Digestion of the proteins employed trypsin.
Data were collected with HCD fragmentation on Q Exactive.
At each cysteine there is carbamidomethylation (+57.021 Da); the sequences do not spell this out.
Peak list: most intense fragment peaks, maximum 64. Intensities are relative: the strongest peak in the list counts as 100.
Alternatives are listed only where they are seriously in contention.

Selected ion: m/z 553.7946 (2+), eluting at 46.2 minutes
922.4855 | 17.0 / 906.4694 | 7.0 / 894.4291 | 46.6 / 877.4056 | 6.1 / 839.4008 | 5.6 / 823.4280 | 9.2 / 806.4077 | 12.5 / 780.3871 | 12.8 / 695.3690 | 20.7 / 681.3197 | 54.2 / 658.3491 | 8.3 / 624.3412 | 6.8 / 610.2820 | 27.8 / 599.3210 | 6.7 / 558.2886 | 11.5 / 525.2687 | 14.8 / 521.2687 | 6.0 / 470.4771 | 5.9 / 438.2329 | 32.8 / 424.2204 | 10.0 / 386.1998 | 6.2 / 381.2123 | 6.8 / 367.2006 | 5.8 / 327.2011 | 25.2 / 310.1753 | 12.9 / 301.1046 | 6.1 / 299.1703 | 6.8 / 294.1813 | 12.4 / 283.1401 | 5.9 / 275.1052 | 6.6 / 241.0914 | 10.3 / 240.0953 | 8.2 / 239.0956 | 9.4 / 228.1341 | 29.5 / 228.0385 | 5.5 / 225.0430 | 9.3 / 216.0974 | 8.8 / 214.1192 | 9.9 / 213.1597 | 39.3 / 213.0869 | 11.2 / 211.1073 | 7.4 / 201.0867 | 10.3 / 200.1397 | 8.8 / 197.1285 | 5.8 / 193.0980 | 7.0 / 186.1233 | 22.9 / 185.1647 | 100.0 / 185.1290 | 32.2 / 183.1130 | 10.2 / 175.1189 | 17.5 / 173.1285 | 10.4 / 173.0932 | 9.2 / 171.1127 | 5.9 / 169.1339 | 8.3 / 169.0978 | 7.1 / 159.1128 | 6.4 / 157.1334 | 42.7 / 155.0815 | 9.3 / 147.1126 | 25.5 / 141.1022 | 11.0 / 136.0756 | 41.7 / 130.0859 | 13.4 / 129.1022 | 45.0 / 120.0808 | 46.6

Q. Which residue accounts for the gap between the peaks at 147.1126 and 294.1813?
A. Difference 147.0687, in line with phenylalanine (F) (residue mass 147.0684).

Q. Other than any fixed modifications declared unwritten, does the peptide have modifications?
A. None.

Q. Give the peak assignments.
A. imm. F 120.08, y1-H2O 129.10, y1-NH3 130.09, y1 147.11, internal VA 171.11, a2 185.16, internal NV-CO 186.12, internal IN-CO 200.14, b2 213.16, internal NV 214.12, internal IN 228.13, y2 294.18, b3-NH3 310.18, b3 327.20, y3 381.21, y4 438.23, y6 610.28, y7 681.32, y8 780.39, y9-NH3 877.41, y9 894.43

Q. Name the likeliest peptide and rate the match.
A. {"VINVAGDGSFK": "99%"}

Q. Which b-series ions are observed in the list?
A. b2 and b3.

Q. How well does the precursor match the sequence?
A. Taking 553.7957 as the calculated m/z, the error equals -1.9 ppm.

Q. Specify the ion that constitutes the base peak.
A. That's a2 at m/z 185.1647, in other words the first 2 residues (VI), charge 1+, minus CO.

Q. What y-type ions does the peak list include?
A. y1, y2, y3, y4, y6, y7, y8 and y9.